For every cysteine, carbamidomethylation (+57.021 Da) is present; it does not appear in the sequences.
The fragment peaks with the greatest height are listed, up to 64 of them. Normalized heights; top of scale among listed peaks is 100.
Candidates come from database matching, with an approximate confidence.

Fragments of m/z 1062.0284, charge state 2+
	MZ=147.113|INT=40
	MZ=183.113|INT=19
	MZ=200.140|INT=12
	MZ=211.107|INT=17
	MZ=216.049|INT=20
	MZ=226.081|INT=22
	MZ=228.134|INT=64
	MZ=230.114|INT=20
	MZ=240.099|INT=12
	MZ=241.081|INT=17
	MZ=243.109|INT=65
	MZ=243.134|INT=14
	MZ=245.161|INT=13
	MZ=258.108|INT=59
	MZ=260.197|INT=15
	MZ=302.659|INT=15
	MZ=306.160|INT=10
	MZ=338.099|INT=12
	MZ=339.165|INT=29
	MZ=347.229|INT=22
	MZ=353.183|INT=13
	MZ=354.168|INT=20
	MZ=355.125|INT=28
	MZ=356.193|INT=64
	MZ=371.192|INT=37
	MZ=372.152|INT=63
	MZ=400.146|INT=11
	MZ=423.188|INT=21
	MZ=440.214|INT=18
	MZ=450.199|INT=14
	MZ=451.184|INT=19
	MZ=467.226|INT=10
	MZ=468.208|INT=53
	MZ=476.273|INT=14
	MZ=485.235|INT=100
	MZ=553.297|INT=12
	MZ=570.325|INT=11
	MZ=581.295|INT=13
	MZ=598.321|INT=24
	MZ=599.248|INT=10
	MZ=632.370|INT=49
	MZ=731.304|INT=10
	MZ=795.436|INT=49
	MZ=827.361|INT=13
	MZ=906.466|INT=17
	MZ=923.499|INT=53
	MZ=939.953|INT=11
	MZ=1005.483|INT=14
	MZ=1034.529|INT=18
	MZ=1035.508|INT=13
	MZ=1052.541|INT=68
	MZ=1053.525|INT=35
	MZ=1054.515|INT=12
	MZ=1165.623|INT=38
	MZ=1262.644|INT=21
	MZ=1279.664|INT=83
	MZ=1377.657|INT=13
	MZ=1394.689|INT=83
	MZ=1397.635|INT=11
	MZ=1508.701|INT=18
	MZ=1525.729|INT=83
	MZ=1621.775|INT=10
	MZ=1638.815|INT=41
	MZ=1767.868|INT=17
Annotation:
y1 147.113
a2 200.140
b2-NH3 211.107
b2 228.134
QE-CO internal 230.114
QE-H2O internal 240.099
NQ internal 243.109
EL internal 243.134
QE internal 258.108
y2 260.197
b3-NH3 339.165
y3 347.229
QEL-H2O internal 353.183
b3 356.193
QEL internal 371.192
NQE internal 372.152
b4-H2O 467.226
b4-NH3 468.208
y4 476.273
b4 485.235
a5 570.325
b5-NH3 581.295
b5 598.321
y5 632.370
y6 795.436
b7-NH3 827.361
y7-NH3 906.466
y7 923.499
y15-NH3(2+) 939.953
y16(2+) 1005.483
y8-H2O 1034.529
y8-NH3 1035.508
y8 1052.541
y9 1165.623
y10-NH3 1262.644
y10 1279.664
y11-NH3 1377.657
y11 1394.689
y12-NH3 1508.701
y12 1525.729
y13-NH3 1621.775
y13 1638.815
y14 1767.868
What it could be:
1. INQELMDNLEQYRESIK (99%)
Mass error: +2.7 ppm; Matched intensity: 81%; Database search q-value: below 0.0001; Protein: Spectrin beta chain (EmuJ_000849000, A0A068YF82); Measured neutral mass: 2122.042 Da; Order not shown by the fragments: none

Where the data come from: The biological source of the sample is Echinococcus multilocularis. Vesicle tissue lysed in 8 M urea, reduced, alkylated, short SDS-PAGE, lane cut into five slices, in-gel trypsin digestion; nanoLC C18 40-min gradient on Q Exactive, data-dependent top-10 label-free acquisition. Sample conditions: material: metacestode vesicle tissue; method: nanoLC C18, Q Exactive, data-dependent label-free. The proteins underwent trypsin digestion. These are HCD spectra.